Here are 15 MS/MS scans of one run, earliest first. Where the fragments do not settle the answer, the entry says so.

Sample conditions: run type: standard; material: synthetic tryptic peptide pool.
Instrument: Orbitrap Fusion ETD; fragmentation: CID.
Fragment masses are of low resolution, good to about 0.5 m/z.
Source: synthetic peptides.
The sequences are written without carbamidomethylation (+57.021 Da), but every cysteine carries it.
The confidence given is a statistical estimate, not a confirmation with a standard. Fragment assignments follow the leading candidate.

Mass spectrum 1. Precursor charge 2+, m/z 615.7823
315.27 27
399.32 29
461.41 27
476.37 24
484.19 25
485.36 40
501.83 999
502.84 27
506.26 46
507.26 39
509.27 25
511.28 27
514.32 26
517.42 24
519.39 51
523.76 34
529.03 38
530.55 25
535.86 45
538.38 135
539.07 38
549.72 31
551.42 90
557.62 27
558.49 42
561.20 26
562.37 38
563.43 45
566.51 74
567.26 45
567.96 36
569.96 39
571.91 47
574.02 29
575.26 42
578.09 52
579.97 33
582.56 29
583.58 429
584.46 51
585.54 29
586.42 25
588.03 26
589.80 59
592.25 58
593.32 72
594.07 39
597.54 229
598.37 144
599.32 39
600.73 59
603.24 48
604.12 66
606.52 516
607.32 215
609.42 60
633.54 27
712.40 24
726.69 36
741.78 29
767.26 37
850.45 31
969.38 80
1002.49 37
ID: unidentified

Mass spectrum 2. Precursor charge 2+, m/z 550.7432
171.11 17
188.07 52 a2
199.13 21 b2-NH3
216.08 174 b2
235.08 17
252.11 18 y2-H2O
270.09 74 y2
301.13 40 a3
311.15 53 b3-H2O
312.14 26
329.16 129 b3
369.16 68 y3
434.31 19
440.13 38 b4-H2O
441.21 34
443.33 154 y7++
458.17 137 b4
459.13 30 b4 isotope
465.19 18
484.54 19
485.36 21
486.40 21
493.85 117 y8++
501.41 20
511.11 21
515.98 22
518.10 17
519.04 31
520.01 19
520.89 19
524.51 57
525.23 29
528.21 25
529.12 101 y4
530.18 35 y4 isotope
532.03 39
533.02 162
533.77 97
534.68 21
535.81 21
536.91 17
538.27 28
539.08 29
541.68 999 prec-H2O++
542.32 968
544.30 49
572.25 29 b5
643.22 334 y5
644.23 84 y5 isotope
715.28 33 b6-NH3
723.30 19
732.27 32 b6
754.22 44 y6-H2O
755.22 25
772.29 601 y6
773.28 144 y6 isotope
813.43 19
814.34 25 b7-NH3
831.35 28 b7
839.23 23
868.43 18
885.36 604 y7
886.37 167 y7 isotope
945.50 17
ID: NTLENCVNH
Estimated confidence: confident
Precursor mass error: +0.2 ppm | Share of listed intensity explained: 69% | Bonds covered: 7 of 8 | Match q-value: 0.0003

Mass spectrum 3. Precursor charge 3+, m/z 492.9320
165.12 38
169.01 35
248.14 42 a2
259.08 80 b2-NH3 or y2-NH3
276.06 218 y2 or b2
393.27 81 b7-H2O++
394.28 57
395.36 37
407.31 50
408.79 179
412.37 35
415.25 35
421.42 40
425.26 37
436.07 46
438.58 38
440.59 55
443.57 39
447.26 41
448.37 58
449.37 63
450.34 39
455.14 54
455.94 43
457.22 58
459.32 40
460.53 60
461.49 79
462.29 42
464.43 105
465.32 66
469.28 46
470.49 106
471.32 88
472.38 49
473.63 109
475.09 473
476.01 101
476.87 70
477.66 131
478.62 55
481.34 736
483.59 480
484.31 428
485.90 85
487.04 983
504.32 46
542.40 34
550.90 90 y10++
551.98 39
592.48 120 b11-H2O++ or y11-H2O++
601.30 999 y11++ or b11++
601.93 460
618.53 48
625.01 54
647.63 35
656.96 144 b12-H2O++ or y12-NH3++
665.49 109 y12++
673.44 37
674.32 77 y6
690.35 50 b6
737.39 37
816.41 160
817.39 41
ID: FQTQGKIGNQVEK
Estimated confidence: confident
Precursor mass error: +0.6 ppm | Share of listed intensity explained: 24% | Bonds covered: 4 of 12 | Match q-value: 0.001

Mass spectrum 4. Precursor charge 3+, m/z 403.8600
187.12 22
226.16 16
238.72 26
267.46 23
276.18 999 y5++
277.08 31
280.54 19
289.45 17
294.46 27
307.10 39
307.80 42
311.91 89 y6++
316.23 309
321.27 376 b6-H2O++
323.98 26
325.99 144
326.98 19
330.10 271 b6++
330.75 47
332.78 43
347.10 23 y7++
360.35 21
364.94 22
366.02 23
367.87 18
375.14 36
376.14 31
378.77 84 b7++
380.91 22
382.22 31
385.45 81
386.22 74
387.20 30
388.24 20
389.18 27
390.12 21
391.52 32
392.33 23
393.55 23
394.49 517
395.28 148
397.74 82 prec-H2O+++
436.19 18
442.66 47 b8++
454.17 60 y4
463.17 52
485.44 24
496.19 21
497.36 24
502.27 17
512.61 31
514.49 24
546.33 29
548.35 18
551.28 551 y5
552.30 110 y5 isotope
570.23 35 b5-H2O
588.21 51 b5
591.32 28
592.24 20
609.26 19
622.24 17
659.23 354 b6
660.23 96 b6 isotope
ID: SEHYAAPQLHG
Estimated confidence: confident
Precursor mass error: +0.6 ppm | Share of listed intensity explained: 57% | Bonds covered: 5 of 10 | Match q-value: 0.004

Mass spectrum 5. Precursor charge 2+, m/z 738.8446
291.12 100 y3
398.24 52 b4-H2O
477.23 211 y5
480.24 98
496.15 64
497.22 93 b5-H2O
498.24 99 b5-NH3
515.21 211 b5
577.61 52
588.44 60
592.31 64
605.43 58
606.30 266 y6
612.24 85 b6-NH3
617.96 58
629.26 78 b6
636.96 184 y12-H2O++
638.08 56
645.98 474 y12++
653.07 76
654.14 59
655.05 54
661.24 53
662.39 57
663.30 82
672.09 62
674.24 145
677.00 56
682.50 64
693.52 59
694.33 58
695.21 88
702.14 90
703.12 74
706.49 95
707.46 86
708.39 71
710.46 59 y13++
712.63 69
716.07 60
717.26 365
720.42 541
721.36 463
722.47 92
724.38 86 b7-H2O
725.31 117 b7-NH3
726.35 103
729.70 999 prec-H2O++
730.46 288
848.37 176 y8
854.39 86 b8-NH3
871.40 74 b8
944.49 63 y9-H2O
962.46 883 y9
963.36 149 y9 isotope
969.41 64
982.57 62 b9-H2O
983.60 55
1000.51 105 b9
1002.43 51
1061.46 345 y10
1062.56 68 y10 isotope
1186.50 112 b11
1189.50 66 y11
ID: GETQVNLEEGESGK
Estimated confidence: confident
Precursor mass error: +0.5 ppm | Share of listed intensity explained: 57% | Bonds covered: 9 of 13 | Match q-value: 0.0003

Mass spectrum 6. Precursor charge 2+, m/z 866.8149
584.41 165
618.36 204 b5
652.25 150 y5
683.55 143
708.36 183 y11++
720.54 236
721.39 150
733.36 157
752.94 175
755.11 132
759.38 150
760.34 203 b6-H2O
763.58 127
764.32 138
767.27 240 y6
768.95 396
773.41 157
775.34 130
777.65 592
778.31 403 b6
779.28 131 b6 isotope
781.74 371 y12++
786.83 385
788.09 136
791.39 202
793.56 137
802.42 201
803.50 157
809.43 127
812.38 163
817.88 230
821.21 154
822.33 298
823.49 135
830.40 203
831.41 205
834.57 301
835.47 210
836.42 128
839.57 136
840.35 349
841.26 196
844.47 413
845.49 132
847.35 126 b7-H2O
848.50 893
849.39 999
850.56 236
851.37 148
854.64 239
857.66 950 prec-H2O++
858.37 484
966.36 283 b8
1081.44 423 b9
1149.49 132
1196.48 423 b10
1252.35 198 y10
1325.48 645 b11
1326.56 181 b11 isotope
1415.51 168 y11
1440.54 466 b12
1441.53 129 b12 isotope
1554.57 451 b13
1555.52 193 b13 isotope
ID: GLFYHCSTDDEDNC
Estimated confidence: confident
Precursor mass error: +0.7 ppm | Share of listed intensity explained: 38% | Bonds covered: 11 of 13 | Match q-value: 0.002

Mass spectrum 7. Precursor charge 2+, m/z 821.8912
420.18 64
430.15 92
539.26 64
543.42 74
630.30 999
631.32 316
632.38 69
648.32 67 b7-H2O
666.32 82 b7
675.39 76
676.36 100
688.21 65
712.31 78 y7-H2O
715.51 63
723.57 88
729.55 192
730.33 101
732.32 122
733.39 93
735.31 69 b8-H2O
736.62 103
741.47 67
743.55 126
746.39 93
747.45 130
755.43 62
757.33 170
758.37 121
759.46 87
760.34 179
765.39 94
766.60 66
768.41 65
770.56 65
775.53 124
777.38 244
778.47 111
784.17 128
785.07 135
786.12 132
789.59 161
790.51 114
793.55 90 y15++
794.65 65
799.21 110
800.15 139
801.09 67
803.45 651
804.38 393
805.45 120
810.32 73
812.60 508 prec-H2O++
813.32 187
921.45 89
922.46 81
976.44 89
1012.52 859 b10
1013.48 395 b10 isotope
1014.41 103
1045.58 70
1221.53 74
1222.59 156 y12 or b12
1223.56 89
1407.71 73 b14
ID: GHILSGTSCVPLGQCG
Estimated confidence: fairly confident
Precursor mass error: +4.6 ppm | Share of listed intensity explained: 24% | Bonds covered: 4 of 15 | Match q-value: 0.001

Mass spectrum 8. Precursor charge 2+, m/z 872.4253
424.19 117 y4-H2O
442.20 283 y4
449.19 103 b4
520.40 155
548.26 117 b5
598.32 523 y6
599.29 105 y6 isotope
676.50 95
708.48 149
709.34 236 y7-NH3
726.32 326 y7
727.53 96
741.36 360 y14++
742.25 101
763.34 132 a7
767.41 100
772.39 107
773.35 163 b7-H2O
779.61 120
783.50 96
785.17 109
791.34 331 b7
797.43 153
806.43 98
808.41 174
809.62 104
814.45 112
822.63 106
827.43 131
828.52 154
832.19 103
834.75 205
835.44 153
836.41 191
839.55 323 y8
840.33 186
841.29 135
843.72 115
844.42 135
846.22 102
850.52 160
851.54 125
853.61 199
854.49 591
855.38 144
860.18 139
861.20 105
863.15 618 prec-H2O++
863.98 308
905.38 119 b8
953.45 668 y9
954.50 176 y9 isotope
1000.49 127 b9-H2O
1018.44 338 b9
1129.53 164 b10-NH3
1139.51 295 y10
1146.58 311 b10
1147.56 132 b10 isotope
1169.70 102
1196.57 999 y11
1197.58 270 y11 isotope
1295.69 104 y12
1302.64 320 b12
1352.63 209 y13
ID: VYEGVGWNIQGVHTQG
Estimated confidence: confident
Precursor mass error: -0.9 ppm | Share of listed intensity explained: 60% | Bonds covered: 10 of 15 | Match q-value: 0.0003

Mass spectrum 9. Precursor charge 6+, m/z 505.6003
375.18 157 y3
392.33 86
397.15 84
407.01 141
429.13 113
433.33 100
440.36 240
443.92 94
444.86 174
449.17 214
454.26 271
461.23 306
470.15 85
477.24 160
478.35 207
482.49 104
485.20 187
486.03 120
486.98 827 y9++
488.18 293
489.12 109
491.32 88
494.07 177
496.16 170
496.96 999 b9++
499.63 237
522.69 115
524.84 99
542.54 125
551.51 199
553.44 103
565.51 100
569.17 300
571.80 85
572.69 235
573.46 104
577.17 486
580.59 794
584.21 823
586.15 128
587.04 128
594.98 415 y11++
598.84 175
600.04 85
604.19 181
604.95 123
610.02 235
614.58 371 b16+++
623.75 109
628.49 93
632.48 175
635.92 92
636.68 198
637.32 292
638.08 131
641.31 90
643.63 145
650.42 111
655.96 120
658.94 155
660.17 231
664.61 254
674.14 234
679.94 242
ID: LGSSFHLHLPEPHIFQSEGKIGNQVEK
Estimated confidence: fairly confident
Precursor mass error: +0.5 ppm | Share of listed intensity explained: 20% | Bonds covered: 4 of 26 | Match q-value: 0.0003

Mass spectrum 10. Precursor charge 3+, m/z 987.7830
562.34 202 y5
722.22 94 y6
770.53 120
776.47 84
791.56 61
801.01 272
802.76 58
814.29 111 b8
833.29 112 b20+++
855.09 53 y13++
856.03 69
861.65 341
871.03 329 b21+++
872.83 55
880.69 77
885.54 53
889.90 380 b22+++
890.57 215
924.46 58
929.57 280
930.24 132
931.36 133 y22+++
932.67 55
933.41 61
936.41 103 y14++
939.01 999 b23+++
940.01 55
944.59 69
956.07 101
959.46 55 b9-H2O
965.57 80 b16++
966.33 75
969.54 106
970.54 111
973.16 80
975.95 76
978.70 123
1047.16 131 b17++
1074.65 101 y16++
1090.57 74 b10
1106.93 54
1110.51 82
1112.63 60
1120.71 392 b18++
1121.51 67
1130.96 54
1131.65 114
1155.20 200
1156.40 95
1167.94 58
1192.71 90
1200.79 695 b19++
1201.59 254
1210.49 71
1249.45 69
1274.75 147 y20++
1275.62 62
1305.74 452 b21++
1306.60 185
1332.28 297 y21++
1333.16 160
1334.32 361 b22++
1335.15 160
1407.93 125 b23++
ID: GLKDESLAYIYHCQNHYFCPIGFE
Estimated confidence: confident
Precursor mass error: +0.3 ppm | Share of listed intensity explained: 54% | Bonds covered: 14 of 23 | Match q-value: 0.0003

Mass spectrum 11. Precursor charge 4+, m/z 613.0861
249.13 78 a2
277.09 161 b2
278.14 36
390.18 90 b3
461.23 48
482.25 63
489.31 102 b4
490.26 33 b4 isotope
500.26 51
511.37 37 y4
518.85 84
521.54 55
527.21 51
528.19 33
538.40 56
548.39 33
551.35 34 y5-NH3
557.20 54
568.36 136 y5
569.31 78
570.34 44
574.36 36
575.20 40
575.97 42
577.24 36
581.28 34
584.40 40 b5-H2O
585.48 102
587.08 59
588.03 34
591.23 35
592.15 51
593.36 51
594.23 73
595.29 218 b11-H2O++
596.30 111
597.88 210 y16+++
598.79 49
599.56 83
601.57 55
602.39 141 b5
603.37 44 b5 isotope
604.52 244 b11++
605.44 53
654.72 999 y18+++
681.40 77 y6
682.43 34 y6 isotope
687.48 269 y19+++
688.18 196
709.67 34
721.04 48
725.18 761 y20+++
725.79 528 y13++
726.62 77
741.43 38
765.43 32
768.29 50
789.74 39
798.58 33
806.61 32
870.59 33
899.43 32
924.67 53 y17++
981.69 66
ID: FELVLGPDQHAYTLALLGNHLK
Estimated confidence: confident
Precursor mass error: -0.5 ppm | Share of listed intensity explained: 65% | Bonds covered: 10 of 21 | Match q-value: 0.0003

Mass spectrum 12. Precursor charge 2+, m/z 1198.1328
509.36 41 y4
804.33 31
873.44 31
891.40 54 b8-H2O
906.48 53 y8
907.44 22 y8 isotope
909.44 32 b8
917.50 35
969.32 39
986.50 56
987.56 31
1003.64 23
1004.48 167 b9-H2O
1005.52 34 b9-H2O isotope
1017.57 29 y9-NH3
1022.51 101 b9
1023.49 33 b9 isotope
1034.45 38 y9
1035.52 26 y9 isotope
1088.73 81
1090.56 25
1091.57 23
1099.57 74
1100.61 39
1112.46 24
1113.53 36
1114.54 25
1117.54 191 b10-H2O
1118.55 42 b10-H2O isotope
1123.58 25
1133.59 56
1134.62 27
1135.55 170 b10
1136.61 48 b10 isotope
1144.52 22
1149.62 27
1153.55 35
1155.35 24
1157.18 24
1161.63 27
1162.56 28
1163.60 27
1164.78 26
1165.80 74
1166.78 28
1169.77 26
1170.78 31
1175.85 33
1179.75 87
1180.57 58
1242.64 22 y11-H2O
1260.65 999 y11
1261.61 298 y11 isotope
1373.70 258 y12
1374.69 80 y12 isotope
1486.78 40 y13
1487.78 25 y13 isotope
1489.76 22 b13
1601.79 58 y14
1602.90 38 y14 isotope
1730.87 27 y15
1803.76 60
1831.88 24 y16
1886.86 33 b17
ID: LSSYLTEDILPEQGLQVSFQK
Estimated confidence: fairly confident
Precursor mass error: +8.0 ppm | Share of listed intensity explained: 69% | Bonds covered: 9 of 20 | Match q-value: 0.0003

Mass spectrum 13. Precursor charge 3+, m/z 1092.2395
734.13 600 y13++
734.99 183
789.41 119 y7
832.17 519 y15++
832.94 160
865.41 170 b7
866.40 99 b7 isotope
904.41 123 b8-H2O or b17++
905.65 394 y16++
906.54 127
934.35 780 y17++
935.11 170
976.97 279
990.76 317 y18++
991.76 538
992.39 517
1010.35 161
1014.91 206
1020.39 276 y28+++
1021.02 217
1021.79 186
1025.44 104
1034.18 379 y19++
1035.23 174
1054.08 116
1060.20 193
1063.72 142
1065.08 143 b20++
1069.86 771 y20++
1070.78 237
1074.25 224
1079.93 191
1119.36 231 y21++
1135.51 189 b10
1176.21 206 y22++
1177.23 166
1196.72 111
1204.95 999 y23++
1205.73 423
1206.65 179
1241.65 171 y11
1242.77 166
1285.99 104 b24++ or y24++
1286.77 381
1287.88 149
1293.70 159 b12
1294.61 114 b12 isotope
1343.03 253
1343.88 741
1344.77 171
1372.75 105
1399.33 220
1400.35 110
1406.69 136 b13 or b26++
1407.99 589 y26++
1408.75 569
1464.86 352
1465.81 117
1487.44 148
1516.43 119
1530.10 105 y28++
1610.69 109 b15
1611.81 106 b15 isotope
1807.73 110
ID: DVMLENYGNVASLGFPVPKPELISQLEQGK selected as M+2
Estimated confidence: confident
Share of listed intensity explained: 48% | Bonds covered: 15 of 29 | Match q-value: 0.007

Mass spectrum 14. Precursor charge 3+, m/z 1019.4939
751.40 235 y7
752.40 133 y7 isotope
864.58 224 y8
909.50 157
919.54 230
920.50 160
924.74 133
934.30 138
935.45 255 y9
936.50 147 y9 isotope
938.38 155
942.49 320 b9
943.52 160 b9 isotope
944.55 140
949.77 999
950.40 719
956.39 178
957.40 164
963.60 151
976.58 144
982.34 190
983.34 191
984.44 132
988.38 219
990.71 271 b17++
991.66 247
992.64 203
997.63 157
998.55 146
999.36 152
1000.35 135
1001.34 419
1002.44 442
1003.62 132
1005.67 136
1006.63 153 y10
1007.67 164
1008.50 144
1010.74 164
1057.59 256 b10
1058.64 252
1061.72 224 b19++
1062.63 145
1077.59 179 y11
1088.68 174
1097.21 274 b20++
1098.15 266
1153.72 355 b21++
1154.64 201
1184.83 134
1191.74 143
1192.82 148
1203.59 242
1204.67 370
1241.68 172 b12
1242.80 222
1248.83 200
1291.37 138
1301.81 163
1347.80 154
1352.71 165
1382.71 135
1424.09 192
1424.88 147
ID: DLAARAMNVDPSFWNQYAAAITN[Deamidated]GLAM[Oxidation]K
Estimated confidence: leaning

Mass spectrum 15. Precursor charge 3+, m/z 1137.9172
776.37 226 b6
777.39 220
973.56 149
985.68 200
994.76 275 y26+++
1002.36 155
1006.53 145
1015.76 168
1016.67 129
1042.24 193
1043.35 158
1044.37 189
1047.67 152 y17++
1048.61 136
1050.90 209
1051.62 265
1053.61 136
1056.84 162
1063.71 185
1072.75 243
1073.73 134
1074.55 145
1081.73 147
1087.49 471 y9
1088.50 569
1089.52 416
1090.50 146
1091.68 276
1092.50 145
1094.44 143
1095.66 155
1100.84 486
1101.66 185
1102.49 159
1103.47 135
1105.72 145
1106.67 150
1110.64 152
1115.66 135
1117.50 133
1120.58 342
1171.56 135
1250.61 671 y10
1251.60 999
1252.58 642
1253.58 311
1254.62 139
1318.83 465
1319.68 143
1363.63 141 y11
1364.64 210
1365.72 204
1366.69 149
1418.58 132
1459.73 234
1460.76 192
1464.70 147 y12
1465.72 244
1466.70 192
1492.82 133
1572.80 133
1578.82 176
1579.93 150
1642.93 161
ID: KNWFSLPVTATAENCILTIYPYMAIHLDK selected as M+2
Estimated confidence: fairly confident
Share of listed intensity explained: 14% | Bonds covered: 7 of 28